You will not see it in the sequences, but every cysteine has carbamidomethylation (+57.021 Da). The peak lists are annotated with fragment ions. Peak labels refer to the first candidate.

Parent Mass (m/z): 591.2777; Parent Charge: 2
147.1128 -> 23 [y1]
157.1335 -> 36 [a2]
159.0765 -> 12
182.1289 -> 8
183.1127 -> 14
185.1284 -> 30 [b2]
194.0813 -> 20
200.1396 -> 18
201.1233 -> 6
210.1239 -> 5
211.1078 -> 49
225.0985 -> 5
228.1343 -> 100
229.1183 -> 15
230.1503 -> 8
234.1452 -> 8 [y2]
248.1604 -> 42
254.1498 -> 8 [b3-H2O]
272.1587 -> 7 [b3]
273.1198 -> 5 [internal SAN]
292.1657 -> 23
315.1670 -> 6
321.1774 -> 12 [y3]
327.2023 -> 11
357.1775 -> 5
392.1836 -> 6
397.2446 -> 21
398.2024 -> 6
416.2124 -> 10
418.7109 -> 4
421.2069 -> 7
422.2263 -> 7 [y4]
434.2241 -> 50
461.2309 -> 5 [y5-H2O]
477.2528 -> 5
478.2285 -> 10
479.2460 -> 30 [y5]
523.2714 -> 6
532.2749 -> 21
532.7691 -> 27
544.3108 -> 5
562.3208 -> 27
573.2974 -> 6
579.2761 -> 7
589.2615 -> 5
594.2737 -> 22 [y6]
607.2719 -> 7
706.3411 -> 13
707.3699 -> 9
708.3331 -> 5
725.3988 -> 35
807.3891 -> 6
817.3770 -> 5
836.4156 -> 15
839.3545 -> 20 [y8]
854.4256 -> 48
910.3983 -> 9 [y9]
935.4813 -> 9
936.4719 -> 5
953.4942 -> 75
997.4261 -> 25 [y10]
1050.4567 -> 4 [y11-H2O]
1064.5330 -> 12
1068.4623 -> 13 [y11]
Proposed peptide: IASANMDGTSSK (confident, 99%)
Theoretical neutral mass: 1180.5394 Da | Precursor mass error: +1.2 ppm | Explained intensity: 25% | Bonds covered: 10 of 11 | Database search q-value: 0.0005 | Residues the ladder does not order: N5-M6
Apparently also in the isolation window: VQVEYKGETK (2+), giving b2 228.1343, y2 248.1604, b3 327.2023, y4 434.2241, y5 562.3208, y7 854.4256, y8 953.4942

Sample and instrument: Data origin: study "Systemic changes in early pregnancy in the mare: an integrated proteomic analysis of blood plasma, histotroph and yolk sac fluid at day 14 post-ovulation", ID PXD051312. The sample was sourced from Equus caballus. The peptides come from proteins digested with trypsin. Fragmentation was carried out by HCD.